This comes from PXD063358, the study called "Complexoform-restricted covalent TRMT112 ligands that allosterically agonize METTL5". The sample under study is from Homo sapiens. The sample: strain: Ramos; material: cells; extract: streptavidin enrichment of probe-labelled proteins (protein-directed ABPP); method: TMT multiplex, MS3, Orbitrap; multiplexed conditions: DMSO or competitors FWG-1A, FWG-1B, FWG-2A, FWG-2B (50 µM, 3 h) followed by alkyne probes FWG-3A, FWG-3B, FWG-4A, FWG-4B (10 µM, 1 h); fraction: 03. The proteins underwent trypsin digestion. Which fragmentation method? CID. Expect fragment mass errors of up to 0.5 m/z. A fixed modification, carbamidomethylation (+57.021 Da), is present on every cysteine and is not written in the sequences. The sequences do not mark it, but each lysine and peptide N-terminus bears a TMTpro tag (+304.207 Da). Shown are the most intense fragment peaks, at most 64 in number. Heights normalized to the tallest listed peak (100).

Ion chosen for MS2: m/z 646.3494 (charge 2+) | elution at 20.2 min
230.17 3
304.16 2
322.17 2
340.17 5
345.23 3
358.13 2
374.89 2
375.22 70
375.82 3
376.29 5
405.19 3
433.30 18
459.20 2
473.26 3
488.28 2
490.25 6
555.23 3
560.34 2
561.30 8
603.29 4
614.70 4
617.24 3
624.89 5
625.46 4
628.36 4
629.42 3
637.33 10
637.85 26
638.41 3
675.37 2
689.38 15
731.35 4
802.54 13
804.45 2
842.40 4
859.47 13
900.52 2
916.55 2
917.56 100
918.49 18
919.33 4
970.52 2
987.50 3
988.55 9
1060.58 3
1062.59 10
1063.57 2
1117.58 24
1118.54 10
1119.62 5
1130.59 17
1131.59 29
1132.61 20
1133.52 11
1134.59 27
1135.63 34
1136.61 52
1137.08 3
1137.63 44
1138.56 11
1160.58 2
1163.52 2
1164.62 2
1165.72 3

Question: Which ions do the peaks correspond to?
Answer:
304.16  y2 +ER
375.22  y3 +A
490.25  y4 +D
603.29  y5 +L
731.35  y6 +Q
859.47  y7 +Q
433.30  b1 +Q
561.30  b2 +Q
689.38  b3 +Q
802.54  b4 +L
917.56  b5 +D
988.55  b6 +A
1117.58  b7 +E
358.13  y3-17
473.26  y4-17
842.40  y7-17
900.52  b5-17
970.52  b6-18
637.33  prec-18^2+
918.49  b5 isotope
1118.54  b7 isotope

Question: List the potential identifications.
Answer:
1) QQQLDAER (prob. 99%)